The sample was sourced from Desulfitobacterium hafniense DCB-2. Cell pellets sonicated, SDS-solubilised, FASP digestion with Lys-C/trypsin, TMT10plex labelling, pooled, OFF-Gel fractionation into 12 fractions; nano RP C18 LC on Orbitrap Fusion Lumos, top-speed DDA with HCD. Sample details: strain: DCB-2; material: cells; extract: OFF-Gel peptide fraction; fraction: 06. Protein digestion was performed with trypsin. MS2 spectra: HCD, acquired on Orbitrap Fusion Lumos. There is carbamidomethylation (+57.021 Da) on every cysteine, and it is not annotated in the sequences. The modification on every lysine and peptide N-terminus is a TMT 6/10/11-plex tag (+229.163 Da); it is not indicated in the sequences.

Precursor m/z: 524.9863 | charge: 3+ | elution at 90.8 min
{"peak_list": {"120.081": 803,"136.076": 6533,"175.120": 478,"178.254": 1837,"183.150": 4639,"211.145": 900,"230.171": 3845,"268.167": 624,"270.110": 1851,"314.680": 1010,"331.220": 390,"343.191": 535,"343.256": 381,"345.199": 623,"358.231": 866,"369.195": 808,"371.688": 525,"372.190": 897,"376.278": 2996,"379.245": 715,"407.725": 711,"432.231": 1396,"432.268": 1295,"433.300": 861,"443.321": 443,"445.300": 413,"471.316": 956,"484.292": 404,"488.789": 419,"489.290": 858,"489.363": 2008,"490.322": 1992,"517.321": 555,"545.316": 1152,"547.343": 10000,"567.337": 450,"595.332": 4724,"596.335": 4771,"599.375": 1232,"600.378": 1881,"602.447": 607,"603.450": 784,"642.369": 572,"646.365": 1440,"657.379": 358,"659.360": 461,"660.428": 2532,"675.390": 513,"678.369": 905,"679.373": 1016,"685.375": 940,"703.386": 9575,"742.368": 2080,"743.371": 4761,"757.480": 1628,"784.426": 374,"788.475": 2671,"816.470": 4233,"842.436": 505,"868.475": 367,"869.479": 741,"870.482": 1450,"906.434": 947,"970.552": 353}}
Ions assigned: 376.278 y1 +K, 433.300 y2 +G, 490.322 y3 +G, 547.343 y4 +G, 660.428 y5 +I, 757.480 y6 +P, 379.245 y6++, 345.199 b1 +N(deam), 432.231 b2 +S, 545.316 b3 +L, 646.365 b4 +T, 703.386 b5 +G, 816.470 b6 +L, 685.375 b5-H2O, 517.321 a3, 675.390 a5, 788.475 a6, 268.167 GLP internal, 230.171 whole tag
Proposed sequence: N(deam)SLTGLPIGGGK
Confidence in the match: 0.99
Elemental formula: C64[13C]8H123N15[15N]2O21
Calculated monoisotopic mass: 1571.9289 Da
Error: +5.2 ppm
Share of listed intensity explained: 45%
Cleavages seen: 11 of 11
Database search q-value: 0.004
Protein: Glutamate dehydrogenase (Dhaf_4852, B8G0B1)
Residues: 114-125
Species: Desulfitobacterium hafniense
Residues the ladder does not order: none